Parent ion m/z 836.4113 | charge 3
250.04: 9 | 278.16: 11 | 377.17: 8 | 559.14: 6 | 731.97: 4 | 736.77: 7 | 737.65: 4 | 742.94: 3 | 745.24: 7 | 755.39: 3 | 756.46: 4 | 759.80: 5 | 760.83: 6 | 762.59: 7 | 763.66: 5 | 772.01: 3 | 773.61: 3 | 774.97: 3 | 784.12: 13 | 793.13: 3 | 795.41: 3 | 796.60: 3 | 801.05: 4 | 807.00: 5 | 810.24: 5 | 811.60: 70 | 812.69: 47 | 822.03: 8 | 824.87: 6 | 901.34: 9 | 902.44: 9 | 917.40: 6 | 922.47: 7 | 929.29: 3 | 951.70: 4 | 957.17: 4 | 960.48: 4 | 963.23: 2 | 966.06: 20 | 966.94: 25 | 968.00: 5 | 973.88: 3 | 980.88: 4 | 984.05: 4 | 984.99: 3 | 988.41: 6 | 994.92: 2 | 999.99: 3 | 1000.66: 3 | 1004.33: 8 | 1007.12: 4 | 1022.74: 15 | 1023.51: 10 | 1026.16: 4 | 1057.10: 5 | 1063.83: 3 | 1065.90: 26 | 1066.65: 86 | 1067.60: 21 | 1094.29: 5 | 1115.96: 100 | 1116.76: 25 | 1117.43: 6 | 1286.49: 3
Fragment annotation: 1115.96 (y19++), 1065.90 (y18++), 966.06 (y16++), 1022.74 (y17++), 278.16 (b2), 901.34 (y15++), 250.04 (a2), 377.17 (b3), 762.59 (y13++), 773.61 (b13++)
Shortlist: {"[Carbamidomethyl]-GYVSLEDYTSFLIDKESENIK": "35%"}
Neutral mass: 2506.212 Da

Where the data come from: Proteolysis was carried out with trypsin. Fragment ions were generated by CID. Fragments were measured at unit resolution, so match them within 0.5 m/z.